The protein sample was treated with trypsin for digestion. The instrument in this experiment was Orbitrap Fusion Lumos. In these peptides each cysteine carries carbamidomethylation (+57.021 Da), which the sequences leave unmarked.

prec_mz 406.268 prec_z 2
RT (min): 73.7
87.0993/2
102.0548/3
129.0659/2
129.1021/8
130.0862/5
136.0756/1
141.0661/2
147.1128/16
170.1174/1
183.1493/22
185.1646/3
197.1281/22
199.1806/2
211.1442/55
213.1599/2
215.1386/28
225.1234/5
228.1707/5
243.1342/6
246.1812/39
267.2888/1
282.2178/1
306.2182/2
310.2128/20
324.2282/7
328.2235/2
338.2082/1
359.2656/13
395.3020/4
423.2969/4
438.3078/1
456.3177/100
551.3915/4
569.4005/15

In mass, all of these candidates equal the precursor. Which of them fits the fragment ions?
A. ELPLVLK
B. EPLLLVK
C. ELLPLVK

Option C, ELLPLVK. Matched b and y ions: 4 for A, 3 for B and 6 for C.

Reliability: almost certain, 99%
Ion assignments: y_1 +K at 147.1128 | y_2 +V at 246.1812 | y_3 +L at 359.2656 | y_4 +P at 456.3177 | y_5 +L at 569.4005 | b_2 +EL at 243.1342 | y_1-H2O at 129.1021 | y_1-NH3 at 130.0862 | y_2-H2O at 228.1707 | y_4-H2O at 438.3078 | b_2-H2O at 225.1234 | b_3-H2O at 338.2082 | a_1 at 102.0548 | a_2 at 215.1386 | a_3 at 328.2235 | int. LP-CO at 183.1493 | int. LV-CO at 185.1646 | int. LP at 211.1442 | int. LV at 213.1599 | int. PLV at 310.2128 | int. LLP at 324.2282 | int. LPLV at 423.2969